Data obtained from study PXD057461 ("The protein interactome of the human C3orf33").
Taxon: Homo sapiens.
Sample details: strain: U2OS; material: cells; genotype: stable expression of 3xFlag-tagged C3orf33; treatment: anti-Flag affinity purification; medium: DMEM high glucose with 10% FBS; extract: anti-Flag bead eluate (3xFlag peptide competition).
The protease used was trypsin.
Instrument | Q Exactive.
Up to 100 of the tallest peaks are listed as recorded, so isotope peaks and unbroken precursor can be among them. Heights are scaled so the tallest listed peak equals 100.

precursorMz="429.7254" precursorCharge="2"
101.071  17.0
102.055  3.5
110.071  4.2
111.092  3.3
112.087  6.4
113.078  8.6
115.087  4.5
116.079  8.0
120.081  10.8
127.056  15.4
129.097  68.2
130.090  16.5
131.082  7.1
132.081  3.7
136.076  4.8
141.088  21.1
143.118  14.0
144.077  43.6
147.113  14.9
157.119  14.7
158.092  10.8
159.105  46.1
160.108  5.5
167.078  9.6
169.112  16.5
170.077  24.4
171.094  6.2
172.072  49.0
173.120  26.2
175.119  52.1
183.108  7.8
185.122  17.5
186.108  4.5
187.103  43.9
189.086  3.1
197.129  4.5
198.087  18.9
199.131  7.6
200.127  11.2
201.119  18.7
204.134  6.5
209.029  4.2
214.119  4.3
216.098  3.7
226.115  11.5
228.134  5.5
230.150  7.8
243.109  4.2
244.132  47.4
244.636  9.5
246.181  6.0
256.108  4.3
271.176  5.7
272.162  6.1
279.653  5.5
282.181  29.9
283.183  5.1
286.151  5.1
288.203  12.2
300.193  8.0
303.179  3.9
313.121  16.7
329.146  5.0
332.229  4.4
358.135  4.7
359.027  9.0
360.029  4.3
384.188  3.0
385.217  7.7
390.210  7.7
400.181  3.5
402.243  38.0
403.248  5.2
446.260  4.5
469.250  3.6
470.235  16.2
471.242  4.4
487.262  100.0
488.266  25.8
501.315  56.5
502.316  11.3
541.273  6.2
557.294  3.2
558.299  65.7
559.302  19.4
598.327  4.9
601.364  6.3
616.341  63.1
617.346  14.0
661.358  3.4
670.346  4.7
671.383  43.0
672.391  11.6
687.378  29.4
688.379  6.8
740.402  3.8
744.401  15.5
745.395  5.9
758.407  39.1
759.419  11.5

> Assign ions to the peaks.
y1 175.119 | y2 288.203 | y3 402.243 | y4 501.315 | y5 616.341 | y6 687.378 | y7 744.401 | b2 172.072 | b3 243.109 | b4 358.135 | y1-NH3 158.092 | y2-NH3 271.176 | y3-NH3 385.217 | y5-H2O 598.327 | y6-NH3 670.346 | a2 144.077 | internal DVN 329.146 | internal ADVN 400.181 | imm. R-NH3 112.087 | y3 M+1 403.248 | y4 M+1 502.316 | y5 M+1 617.346 | y6 M+1 688.379

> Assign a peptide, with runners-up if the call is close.
(cam)-GGADVNIR [high]

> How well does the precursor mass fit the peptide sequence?
With a calculated m/z of 429.7250, the error comes to +0.8 ppm.

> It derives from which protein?
U1 small nuclear ribonucleoprotein 70 kDa (SNRNP70, P08621), residues 202 to 209.

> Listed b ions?
b2, b3 and b4.